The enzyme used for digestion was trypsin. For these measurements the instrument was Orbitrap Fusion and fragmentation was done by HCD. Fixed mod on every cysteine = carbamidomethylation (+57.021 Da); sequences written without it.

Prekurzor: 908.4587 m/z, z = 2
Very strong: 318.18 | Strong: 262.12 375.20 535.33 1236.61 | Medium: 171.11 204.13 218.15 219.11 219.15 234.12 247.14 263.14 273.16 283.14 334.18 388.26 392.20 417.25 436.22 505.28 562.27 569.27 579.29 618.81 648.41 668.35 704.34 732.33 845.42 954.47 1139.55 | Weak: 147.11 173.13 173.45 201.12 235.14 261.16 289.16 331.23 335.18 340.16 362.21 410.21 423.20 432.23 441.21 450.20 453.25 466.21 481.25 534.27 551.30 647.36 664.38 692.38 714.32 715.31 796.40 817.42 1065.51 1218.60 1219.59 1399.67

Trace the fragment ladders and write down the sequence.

For precursor m/z 908.4587 and charge 2+: neutral mass 1814.903 Da.

From the C-terminus, the y series, with water plus one proton (19.018) as its origin:
y1 147.11: +128.09 = K
y2 204.13: +57.02 = G
y3 335.18: +131.05 = M
y4 392.20: +57.02 = G
y5 505.28: +113.08 = L/I
y6 668.35: +163.07 = Y
y7 796.40: +128.05 = Q
y9 954.47: +158.07 = a mass that would fit A + S, or G + T
y11 1139.55: +185.08 = a mass that would fit A + N, or G + Q
y12 1236.61: +97.06 = P
y13 1399.67: +163.06 = Y
Subtracting the last y ion from MH+: 416.24 = a stretch that the mass alone does not identify

From a start of one proton (1.007), the b ions read from the N-terminal end:
b2 171.11: +170.10 = a mass that would fit A + V, or G + L/I
b3 318.18: +147.07 = F
b4 417.25: +99.07 = V

Together the steps give (170.10 Da)FVYP(185.08 Da)(158.07 Da)QYLGMGK, with each open stretch written as its mass. L stands for leucine or isoleucine, which have the same mass.

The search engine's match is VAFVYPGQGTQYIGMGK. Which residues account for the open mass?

Gap 170.10 -> VA (170.106)
Gap 185.08 -> GQ (185.080)
Gap 158.07 -> GT (158.069)
Peptide mass: 1814.903 Da (calculated).

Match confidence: 99%
Peak identities: 147.11 is y1 | 171.11 is b2 | 204.13 is y2 | 283.14 is int PGQ | 318.18 is b3 | 334.18 is int YIG | 335.18 is y3 | 340.16 is int PGQG | 392.20 is y4 | 410.21 is int FVY | 417.25 is b4 | 441.21 is int PGQGT | 450.20 is int GTQY | 481.25 is int AFVY | 505.28 is y5 | 569.27 is int PGQGTQ | 618.81 is y12++ | 668.35 is y6 | 796.40 is y7 | 845.42 is b8-NH3 | 954.47 is y9 | 1065.51 is y10-NH3 | 1139.55 is y11 | 1218.60 is y12-H2O | 1219.59 is y12-NH3 | 1236.61 is y12 | 1399.67 is y13